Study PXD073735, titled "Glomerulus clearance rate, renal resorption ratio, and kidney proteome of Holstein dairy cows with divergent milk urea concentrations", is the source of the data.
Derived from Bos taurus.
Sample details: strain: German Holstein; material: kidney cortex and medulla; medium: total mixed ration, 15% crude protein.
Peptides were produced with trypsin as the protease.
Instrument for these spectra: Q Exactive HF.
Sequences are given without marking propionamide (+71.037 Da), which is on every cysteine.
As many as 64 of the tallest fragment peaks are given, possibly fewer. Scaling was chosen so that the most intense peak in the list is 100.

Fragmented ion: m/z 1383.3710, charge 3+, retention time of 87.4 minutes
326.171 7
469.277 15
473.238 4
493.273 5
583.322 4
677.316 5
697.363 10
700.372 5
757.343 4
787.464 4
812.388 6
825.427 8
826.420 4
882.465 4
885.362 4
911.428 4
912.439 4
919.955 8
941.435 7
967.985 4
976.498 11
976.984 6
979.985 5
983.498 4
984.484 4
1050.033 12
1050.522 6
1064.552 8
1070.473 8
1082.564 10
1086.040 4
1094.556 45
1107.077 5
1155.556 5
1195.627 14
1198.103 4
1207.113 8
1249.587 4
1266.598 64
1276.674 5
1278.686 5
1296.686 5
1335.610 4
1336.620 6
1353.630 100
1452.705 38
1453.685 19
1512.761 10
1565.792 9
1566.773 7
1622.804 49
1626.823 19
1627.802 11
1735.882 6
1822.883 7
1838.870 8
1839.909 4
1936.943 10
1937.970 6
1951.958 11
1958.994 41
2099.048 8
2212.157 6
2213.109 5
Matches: {"ALNEFHLGTVLTTDNPDLFINSIGLVSPVEEDNNPQPK": "99%"}
PTMs: none
Calculated mass: 4147.0750 Da
Precursor error: +3.9 ppm
Matched intensity: 72%
Bond coverage: 24 of 37
Protein: Prenylcysteine oxidase 1 (PCYOX1, F1N2K1)
Protein positions: 364-401
Organism: Bos taurus
Precursor neutral mass: 4147.091 Da
Order not fixed by the main ion series: A1-L7, G8-T9, T13-D14, P16-D17, P28-V29, P35-K38
Marked peaks:
* 326.171 = int. PDL
* 469.277 = y4
* 473.238 = int. PDLF
* 583.322 = y5
* 677.316 = y12++
* 697.363 = y6
* 700.372 = int. PDLFIN
* 812.388 = y7
* 825.427 = b7
* 911.428 = b17-NH3++
* 919.955 = b17++
* 941.435 = y8
* 967.985 = b18-NH3++
* 976.498 = b18++
* 983.498 = b9
* 1050.033 = b19++
* 1064.552 = b10-H2O
* 1070.473 = y9
* 1082.564 = b10
* 1195.627 = b11
* 1198.103 = b22-H2O++
* 1207.113 = b22++
* 1249.587 = y11-NH3
* 1266.598 = y11
* 1278.686 = b12-H2O
* 1296.686 = b12
* 1335.610 = y12-H2O
* 1336.620 = y12-NH3
* 1353.630 = y12
* 1452.705 = y13
* 1512.761 = b14
* 1565.792 = y14
* 1622.804 = y15
* 1626.823 = b15
* 1735.882 = y16
* 1822.883 = y17
* 1838.870 = b17
* 1936.943 = y18
* 1951.958 = b18
* 2099.048 = b19
* 2212.157 = b20